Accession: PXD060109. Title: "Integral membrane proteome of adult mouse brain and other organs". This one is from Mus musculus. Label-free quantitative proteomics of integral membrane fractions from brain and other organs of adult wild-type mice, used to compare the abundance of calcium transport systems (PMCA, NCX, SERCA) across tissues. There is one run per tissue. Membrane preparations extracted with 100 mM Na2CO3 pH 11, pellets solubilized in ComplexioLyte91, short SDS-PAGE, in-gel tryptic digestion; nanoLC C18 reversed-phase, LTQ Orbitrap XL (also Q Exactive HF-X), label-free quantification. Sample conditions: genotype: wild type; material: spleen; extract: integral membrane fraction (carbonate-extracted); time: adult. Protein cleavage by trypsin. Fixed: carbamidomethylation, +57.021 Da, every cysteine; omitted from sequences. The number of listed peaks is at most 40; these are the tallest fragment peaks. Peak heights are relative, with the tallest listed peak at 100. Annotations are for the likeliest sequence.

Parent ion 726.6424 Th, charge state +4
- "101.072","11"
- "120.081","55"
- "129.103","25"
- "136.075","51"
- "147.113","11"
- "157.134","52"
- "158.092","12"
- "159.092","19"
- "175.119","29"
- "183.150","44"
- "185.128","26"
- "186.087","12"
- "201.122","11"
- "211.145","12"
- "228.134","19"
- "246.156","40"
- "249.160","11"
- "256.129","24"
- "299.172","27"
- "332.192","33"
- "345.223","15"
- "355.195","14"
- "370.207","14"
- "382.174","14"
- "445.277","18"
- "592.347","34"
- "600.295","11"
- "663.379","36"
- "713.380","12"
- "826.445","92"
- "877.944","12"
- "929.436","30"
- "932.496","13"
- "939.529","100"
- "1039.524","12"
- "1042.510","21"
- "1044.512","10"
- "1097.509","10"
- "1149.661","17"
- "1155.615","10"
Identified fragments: 147.113 is y1 +K; 332.192 is y3 +GQ; 445.277 is y4 +I; 592.347 is y5 +F; 663.379 is y6 +A; 826.445 is y7 +Y; 939.529 is y8 +I; 1149.661 is y10 +PI; 185.128 is b2 +AL; 299.172 is b3 +N; 370.207 is b4 +A; 600.295 is b6 +TE; 713.380 is b7 +I; 877.944 is b16++; 129.103 is y1-H2O; 157.134 is a2; 158.092 is int. NA-CO; 183.150 is int. PI-CO; 186.087 is int. NA; 211.145 is int. PI; 228.134 is int. LN; 382.174 is int. YAF; 101.072 is immonium Q; 120.081 is immonium F; 136.075 is immonium Y
Putative peptide: ALNATEILGFLHSCLNPIIYAFIGQK
Certainty: firm
Also possible: none close
Chemical formula: C135H211N33O36S
Precursor error: -0.4 ppm
Explained intensity: 74%
Bond coverage: 13 of 25
Protein: C-X-C chemokine receptor type 2 (Cxcr2, P35343)
Observed mass: 2902.540 Da
Order not fixed by the main ion series: A1-L2, T5-E6, L8-N16, P17-I18, G24-Q25